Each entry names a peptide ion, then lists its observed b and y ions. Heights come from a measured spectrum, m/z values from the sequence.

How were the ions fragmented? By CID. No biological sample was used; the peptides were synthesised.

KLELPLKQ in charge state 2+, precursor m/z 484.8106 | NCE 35
147.076 24 y1
242.186 11 b2
243.158 5 y4++
275.171 20 y2
371.229 10 b3
388.255 4 y3
411.776 2 b7++
420.763 10 y7++
581.366 5 b5
598.392 23 y5
694.450 43 b6
727.435 32 y6
822.545 100 b7
840.519 40 y7

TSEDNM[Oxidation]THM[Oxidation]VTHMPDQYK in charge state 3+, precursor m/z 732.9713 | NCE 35
310.176 4 y2
391.181 9 y6++
433.157 13 b4
438.235 13 y3
459.711 13 y7++
510.234 4 y8++
540.192 4 b9++
547.199 9 b5
559.769 9 y9++
589.726 9 b10++
633.286 13 y10++
640.250 39 b11++
650.314 61 y5
694.235 13 b6
701.816 100 y11++
708.780 9 b12++
752.340 9 y12++
774.300 26 b13++
781.355 13 y6
825.857 9 y13++
880.340 35 b15++
882.879 48 y14++
918.414 9 y7
932.341 9 b8
940.392 61 y15++
944.369 22 b16++
1004.914 65 y16++
1019.461 9 y8
1025.901 13 b17++
1048.430 22 y17++
1178.445 4 b10

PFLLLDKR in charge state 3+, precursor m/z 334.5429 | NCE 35
152.111 4 y2++
175.119 6 y1
209.624 4 y3++
245.128 13 b2
266.166 8 y4++
303.214 38 y2
322.708 17 y5++
358.213 12 b3
379.250 43 y6++
418.241 25 y3
452.784 100 y7++
471.297 22 b4
531.325 14 y4
584.381 2 b5
644.409 9 y5
699.408 1 b6

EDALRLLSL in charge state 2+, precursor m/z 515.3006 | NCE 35
219.134 99 y2
245.077 16 b2
293.153 3 b5++
301.205 1 y5++
316.114 4 b3
332.218 13 y3
349.695 1 b6++
357.747 4 y6++
393.266 13 y7++
406.237 1 b7++
429.198 16 b4
445.302 14 y4
449.753 31 b8++
450.779 26 y8++
585.299 16 b5
601.403 21 y5
698.383 10 b6
714.487 20 y6
785.524 13 y7
811.467 100 b7
898.499 11 b8

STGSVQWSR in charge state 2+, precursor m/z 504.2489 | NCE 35
175.119 15 y1
189.087 20 b2
246.108 4 b3
262.151 25 y2
288.648 6 y4++
333.140 12 b4
338.182 8 y5++
381.698 3 y6++
410.209 32 y7++
432.209 25 b5
448.230 52 y3
460.733 15 y8++
560.267 15 b6
576.289 82 y4
675.357 35 y5
746.347 10 b7
762.389 16 y6
819.411 100 y7
833.379 8 b8

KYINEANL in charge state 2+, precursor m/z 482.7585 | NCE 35
246.145 32 y2
292.166 7 b2
317.182 16 y3
324.671 2 b5++
360.190 9 b6++
405.250 53 b3
417.211 29 b7++
446.225 13 y4
519.293 15 b4
560.267 38 y5
648.335 36 b5
673.352 7 y6
719.372 66 b6
833.415 100 b7
836.415 3 y7

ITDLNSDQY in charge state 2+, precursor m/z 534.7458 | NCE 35
182.081 56 y1
215.139 5 b2
310.140 16 y2
330.166 12 b3
425.167 31 y3
443.250 64 b4
512.199 98 y4
557.293 84 b5
626.242 39 y5
644.325 33 b6
739.326 6 y6
759.352 25 b7
854.353 12 y7
887.411 100 b8

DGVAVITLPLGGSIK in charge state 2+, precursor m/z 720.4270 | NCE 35
272.124 10 b3
343.161 17 b4
404.250 1 y4
442.230 33 b5
443.274 6 y9++
461.272 4 y5
499.816 1 y10++
555.314 29 b6
584.869 4 y12++
656.361 25 b7
671.409 100 y7
769.445 31 b8
784.493 44 y8
885.540 75 y9
979.582 2 b10
998.624 83 y10
1093.625 1 b12
1097.693 16 y11
1168.730 11 y12

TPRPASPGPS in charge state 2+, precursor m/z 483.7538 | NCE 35
203.103 27 y2
260.124 1 y3
354.195 2 b7++
355.209 5 b3
357.177 96 y4
382.706 2 b8++
384.704 1 y8++
431.233 14 b9++
433.230 4 y9++
444.209 8 y5
452.262 5 b4
523.299 8 b5
610.331 100 b6
612.299 7 y7
764.405 24 b8
768.400 2 y8

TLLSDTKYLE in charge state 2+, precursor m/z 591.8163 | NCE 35
215.139 47 b2
261.145 9 y2
328.223 19 b3
415.255 9 b4
424.208 5 y3
461.748 8 b8++
484.750 38 y8++
518.290 73 b9++
530.282 9 b5
541.292 3 y9++
552.303 7 y4
631.330 6 b6
653.350 16 y5
759.425 8 b7
768.377 22 y6
855.409 73 y7
922.488 27 b8
968.494 100 y8
1035.572 57 b9

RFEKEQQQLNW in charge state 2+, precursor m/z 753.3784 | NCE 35
304.177 9 b2
319.140 13 y2
409.711 2 b6++
432.224 4 y3
433.219 31 b3
473.741 4 b7++
537.770 7 b8++
560.283 5 y4
561.314 19 b4
594.312 36 b9++
651.333 100 b10++
675.328 2 y10++
688.341 9 y5
690.357 22 b5
816.400 3 y6
818.416 21 b6
945.442 2 y7
946.474 20 b7
1073.537 4 y8
1074.533 25 b8
1187.617 34 b9
1202.580 2 y9
1301.660 2 b10
1349.648 1 y10

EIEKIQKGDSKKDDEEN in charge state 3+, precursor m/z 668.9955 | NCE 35
243.134 15 b2
262.103 4 y2
435.258 4 b7++
482.715 100 y8++
506.173 8 y4
521.282 42 b9++
564.798 4 b10++
568.739 62 y10++
613.356 46 b5
621.200 42 y5
628.846 27 b11++
632.786 8 y11++
692.893 8 b12++
696.815 4 y12++
741.414 12 b6
749.295 15 y6
750.407 46 b13++
753.358 50 y13++
807.920 38 b14++
817.405 65 y14++
869.509 8 b7
872.442 58 b15++
877.390 4 y7
881.926 100 y15++
936.963 96 b16++
938.468 4 y16++
964.422 23 y8
1041.557 15 b9

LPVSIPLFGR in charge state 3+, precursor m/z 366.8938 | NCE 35
190.108 4 y3++
211.144 2 b2
232.140 8 y2
295.176 100 y5++
351.719 3 y6++
379.209 51 y3
492.293 19 y4
493.295 9 y9++
510.329 53 b5
589.346 7 y5
607.381 6 b6
720.465 3 b7

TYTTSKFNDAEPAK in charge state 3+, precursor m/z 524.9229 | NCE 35
265.118 24 b2
315.203 4 y3
366.166 3 b3
444.245 2 y4
446.214 1 y8++
467.214 2 b4
472.230 1 b8++
510.261 2 y9++
515.282 5 y5
554.246 9 b5
565.262 1 b10++
604.301 11 y11++
630.309 3 y6
654.825 100 y12++
736.357 2 y13++